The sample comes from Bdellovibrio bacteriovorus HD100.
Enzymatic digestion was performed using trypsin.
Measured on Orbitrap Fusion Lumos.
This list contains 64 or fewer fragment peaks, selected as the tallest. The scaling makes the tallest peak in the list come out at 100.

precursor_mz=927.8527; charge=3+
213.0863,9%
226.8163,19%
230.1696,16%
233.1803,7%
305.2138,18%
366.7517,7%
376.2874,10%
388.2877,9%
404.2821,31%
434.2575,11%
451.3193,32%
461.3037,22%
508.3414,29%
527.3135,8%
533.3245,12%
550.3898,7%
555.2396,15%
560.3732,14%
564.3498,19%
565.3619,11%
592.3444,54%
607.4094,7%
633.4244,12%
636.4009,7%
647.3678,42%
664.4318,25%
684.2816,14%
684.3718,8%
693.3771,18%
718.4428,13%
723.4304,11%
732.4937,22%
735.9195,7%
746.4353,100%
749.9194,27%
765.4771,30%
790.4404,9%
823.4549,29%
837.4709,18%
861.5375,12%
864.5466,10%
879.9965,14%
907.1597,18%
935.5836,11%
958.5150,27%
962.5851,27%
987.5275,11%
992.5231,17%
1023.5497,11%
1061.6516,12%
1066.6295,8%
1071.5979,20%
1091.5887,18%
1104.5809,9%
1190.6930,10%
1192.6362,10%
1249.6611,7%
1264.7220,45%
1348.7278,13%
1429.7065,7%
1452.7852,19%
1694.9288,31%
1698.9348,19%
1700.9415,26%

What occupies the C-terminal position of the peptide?
Lysine, symbol K.

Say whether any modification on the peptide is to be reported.
Yes, as follows: a TMTpro tag on the N-terminus, a TMTpro tag on K3 and a TMTpro tag on K17.

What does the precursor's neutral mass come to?
Mass (neutral) 2780.536 Da, computed as (m/z − 1.00728) × 3.

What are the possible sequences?
[+304.2071]-SNK[+304.2071]DGSSTIFLWNSANK[+304.2071]
Confidence: 99%

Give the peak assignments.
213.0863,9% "none"
226.8163,19% "none"
230.1696,16% "none"
233.1803,7% "none"
305.2138,18% "whole tag"
366.7517,7% "none"
376.2874,10% "none"
388.2877,9% "none"
404.2821,31% "none"
434.2575,11% "none"
451.3193,32% "y1"
461.3037,22% "none"
508.3414,29% "none"
527.3135,8% "b4^2"
533.3245,12% "none"
550.3898,7% "none"
555.2396,15% "none"
560.3732,14% "none"
564.3498,19% "none"
565.3619,11% "y2"
592.3444,54% "none"
607.4094,7% "none"
633.4244,12% "none"
636.4009,7% "y3"
647.3678,42% "none"
664.4318,25% "none"
684.2816,14% "none"
684.3718,8% "b8-H2O^2"
693.3771,18% "b8^2"
718.4428,13% "none"
723.4304,11% "y4"
732.4937,22% "none"
735.9195,7% "none"
746.4353,100% "none"
749.9194,27% "b9^2"
765.4771,30% "none"
790.4404,9% "none"
823.4549,29% "b10^2"
837.4709,18% "y5"
861.5375,12% "none"
864.5466,10% "none"
879.9965,14% "b11^2"
907.1597,18% "none"
935.5836,11% "none"
958.5150,27% "none"
962.5851,27% "none"
987.5275,11% "none"
992.5231,17% "none"
1023.5497,11% "y6"
1061.6516,12% "none"
1066.6295,8% "none"
1071.5979,20% "none"
1091.5887,18% "none"
1104.5809,9% "none"
1190.6930,10% "none"
1192.6362,10% "none"
1249.6611,7% "none"
1264.7220,45% "none"
1348.7278,13% "none"
1429.7065,7% "none"
1452.7852,19% "none"
1694.9288,31% "none"
1698.9348,19% "none"
1700.9415,26% "none"
Looks chimeric with: [+304.2071]-VGMPTMAVTGVGK[+304.2071] (2+), giving b2 461.3037, y2 508.3414, b3 592.3444, y3 607.4094, y4 664.4318, y5 765.4771, b5 790.4404, y6 864.5466, y7 935.5836, b7 992.5231, y8 1066.6295, b8 1091.5887, b9 1192.6362, b10 1249.6611, y10 1264.7220, b11 1348.7278, y12 1452.7852